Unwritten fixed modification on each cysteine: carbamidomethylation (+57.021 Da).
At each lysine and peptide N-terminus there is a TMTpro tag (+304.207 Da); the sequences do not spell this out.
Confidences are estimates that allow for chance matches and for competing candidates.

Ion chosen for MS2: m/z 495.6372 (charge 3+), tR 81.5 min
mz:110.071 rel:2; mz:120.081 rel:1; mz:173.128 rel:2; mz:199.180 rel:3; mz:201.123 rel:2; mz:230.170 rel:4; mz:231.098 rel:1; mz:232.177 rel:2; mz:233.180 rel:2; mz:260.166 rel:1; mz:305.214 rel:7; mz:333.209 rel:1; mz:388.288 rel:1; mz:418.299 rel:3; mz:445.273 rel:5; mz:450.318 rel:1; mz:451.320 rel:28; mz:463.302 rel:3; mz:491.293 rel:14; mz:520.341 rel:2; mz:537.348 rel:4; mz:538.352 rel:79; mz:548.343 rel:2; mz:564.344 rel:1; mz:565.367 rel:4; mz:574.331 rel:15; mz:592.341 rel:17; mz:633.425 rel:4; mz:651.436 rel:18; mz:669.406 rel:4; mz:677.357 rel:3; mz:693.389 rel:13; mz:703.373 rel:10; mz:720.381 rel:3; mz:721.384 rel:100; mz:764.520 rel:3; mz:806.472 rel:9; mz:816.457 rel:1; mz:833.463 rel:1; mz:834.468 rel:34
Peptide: WTELLSK, 99%
Modified residues: only the fixed ones
Monoisotopic mass: 1483.8896 Da
Error: +0.1 ppm
Share of listed intensity explained: 88%
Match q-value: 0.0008
Protein match: Microtubule-actin cross-linking factor 1 (Macf1, D3ZHV2)
Observed mass: 1483.890 Da
Residues the ladder does not order: none
Matched peaks: 451.320 (y1), 538.352 (y2), 651.436 (y3), 764.520 (y4), 491.293 (b1), 592.341 (b2), 721.384 (b3), 834.468 (b4), 520.341 (y2-H2O), 633.425 (y3-H2O), 574.331 (b2-H2O), 703.373 (b3-H2O), 816.457 (b4-H2O), 463.302 (a1), 564.344 (a2), 693.389 (a3), 806.472 (a4), 173.128 (internal LS-CO), 201.123 (internal LS), 231.098 (internal TE), 305.214 (intact tag)

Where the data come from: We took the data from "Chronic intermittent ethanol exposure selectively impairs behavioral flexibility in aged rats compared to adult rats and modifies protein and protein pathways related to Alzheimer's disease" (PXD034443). Taxonomy: Rattus norvegicus. Sample conditions: material: hippocampus; time: aged (70 weeks old at start); tmt mix: ethanol gavage and water gavage rats; fraction: 5. For digestion, trypsin was used. Spectrometer: Q Exactive HF.